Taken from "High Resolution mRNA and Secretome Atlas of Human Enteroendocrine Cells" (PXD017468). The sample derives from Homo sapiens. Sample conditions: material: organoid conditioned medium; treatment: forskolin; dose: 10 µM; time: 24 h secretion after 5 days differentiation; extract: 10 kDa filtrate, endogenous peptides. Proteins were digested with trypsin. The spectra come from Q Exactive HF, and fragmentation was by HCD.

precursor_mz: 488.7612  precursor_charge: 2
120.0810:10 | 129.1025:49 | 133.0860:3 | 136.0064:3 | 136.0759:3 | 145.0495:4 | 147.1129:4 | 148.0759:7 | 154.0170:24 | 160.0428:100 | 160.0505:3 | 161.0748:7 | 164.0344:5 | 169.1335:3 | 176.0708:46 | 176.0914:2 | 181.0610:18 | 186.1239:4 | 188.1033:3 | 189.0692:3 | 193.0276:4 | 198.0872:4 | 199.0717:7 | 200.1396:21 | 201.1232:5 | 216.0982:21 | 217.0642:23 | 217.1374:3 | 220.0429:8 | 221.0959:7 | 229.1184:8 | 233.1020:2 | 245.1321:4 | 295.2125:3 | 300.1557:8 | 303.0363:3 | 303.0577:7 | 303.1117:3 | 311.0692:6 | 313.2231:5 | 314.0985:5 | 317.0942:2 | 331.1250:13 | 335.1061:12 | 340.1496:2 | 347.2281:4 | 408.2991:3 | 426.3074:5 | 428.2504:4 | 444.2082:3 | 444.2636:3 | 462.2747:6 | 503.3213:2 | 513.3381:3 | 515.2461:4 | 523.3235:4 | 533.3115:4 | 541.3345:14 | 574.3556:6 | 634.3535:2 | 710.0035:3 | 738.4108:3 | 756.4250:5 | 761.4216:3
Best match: SQDLAKIMA (very strong, 99%)
Calculated monoisotopic mass: 975.5059 Da
Mass error: +2.0 ppm
From protein: Keratin, type I cytoskeletal 18 (KRT18, P05783)
Residues: 242-250
Organism: Homo sapiens
Measured neutral mass: 975.508 Da
Termini: one end was not made by the enzyme
Order taken from the database: S1-Q2, K6-I7, M8-A9
Peak annotations:
- 188.1033: a2
- 198.0872: b2-H2O
- 199.0717: b2-NH3
- 216.0982: b2
- 221.0959: y2
- 314.0985: b3-NH3
- 331.1250: b3
- 444.2082: b4
- 444.2636: y4-H2O
- 462.2747: y4
- 515.2461: b5
- 533.3115: y5
- 738.4108: b7-H2O
- 756.4250: b7
- 761.4216: y7